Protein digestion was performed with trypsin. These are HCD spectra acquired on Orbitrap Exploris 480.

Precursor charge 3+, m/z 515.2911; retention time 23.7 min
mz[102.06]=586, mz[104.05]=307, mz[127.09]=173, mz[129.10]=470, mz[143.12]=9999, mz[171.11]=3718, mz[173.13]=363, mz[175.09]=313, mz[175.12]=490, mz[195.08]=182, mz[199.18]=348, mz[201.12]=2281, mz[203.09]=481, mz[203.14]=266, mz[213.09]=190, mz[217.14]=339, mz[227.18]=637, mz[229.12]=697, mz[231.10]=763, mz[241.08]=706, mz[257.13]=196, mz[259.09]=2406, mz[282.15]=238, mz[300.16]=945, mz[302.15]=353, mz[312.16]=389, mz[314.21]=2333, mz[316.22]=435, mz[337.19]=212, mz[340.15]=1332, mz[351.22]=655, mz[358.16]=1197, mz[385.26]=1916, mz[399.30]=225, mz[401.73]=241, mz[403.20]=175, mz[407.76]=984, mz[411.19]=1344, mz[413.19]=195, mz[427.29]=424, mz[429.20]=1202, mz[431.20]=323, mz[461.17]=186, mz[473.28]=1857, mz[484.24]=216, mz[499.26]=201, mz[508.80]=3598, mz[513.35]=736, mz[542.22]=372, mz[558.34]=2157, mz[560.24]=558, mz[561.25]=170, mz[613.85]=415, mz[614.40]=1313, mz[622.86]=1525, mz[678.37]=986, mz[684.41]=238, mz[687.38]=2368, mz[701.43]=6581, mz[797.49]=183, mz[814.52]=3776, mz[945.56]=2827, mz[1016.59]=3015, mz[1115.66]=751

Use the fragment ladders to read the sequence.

Taking the precursor at m/z 515.2911 with its charge of 3+, we get a neutral mass of 1542.851 Da.

From a start of water plus a proton (19.018), the y ions read from the C-terminal end:
y1 175.12: +156.10 = R
y3 385.26: +210.14 = a gap, perhaps L/I + P
y4 513.35: +128.09 = K
y5 614.40: +101.05 = T
y6 701.43: +87.03 = S
y7 814.52: +113.09 = L/I
y8 945.56: +131.04 = M
y9 1016.59: +71.03 = A
y10 1115.66: +99.07 = V
Subtract the last y ion from the whole peptide (MH+): 428.20 = a gap (residues unknown)

b series read N-terminus first; origin at a proton (1.007):
b2 171.11: +170.10 = a gap, perhaps A + V, or G + L/I
b3 300.16: +129.05 = E
b4 429.20: +129.04 = E

Sequence with mass gaps: <170.10>EEVAMLSTK<210.14>R. I and L are not distinguished.

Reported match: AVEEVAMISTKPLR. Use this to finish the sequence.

AV accounts for the 170.10 gap (calc. 170.106).
PL accounts for the 210.14 gap (calc. 210.137).
Whole peptide: calculated 1542.844 Da, measured 1542.851.

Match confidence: 99%
Fragment annotation: 175.12 is y1, 385.26 is y3, 513.35 is y4, 614.40 is y5, 701.43 is y6, 351.22 is y6^2+, 814.52 is y7, 407.76 is y7^2+, 945.56 is y8, 473.28 is y8^2+, 1016.59 is y9, 508.80 is y9^2+, 1115.66 is y10, 558.34 is y10^2+, 622.86 is y11^2+, 687.38 is y12^2+, 171.11 is b2, 300.16 is b3, 429.20 is b4, 684.41 is y6-17, 797.49 is y7-17, 613.85 is y11-18^2+, 678.37 is y12-18^2+, 282.15 is b3-18, 411.19 is b4-18, 143.12 is a2, 173.13 is internal IS-28, 175.09 is internal AM-28, 201.12 is internal IS, 203.09 is internal AM, 229.12 is internal VE, 231.10 is internal EE-28, 241.08 is internal EE-18, 259.09 is internal EE, 302.15 is internal VAM, 340.15 is internal VEE-18, 358.16 is internal VEE, 403.20 is internal AMIS, 431.20 is internal EVAM, 102.06 is imm E, 104.05 is imm M